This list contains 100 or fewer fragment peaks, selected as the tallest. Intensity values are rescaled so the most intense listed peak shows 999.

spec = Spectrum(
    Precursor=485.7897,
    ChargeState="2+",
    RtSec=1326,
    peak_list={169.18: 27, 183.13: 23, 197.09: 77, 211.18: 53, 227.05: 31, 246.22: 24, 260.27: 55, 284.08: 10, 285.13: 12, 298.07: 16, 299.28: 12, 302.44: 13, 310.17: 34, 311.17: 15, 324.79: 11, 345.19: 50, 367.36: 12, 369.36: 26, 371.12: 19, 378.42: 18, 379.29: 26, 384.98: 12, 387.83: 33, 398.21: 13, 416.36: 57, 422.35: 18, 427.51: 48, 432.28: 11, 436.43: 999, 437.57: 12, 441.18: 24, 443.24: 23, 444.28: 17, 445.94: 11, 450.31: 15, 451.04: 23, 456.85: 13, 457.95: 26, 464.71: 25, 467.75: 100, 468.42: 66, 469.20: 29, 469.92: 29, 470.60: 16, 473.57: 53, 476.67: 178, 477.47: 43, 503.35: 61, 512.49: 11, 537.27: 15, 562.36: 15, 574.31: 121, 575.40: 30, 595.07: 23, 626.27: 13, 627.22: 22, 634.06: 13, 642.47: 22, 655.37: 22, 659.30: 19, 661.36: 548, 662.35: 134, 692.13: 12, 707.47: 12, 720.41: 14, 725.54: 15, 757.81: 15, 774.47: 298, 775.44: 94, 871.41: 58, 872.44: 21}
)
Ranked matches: {"VPISASAVAR": "high, 99%"}
PTMs: none | Formula: C42H75N13O13 | Precursor error: +4.2 ppm | Share of listed intensity explained: 72% | Bond coverage: 8 of 9 | Protein match: ribose-phosphate diphosphokinase (Tb10.6k15.0970, Q38A32) | Residues: 125-134 | Protein's organism: Trypanosoma brucei | Neutral mass: 969.565 Da
Fragment annotation: 169.18 -> a2, 197.09 -> b2, 246.22 -> y2, 310.17 -> b3, 345.19 -> y3, 379.29 -> b4-H2O, 387.83 -> y8(2+), 416.36 -> y4, 436.43 -> y9(2+), 468.42 -> b5, 476.67 -> precursor-H2O(2+), 503.35 -> y5, 574.31 -> y6, 575.40 -> y6+i, 661.36 -> y7, 662.35 -> y7+i, 774.47 -> y8, 775.44 -> y8+i, 871.41 -> y9, 872.44 -> y9+i

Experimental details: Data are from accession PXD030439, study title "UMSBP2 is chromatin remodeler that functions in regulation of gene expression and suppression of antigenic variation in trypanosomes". The specimen is from Trypanosoma brucei. Conditions of this sample: material: cell lysate; treatment: affinity pull-down with TbUMSBP2 bait; extract: high-salt eluate, SDS-PAGE gel band, tryptic digest. The proteins were cleaved with trypsin. The instrument in this experiment was LTQ Orbitrap; ions were fragmented by CID. Fragment masses are of low resolution, good to about 0.5 m/z.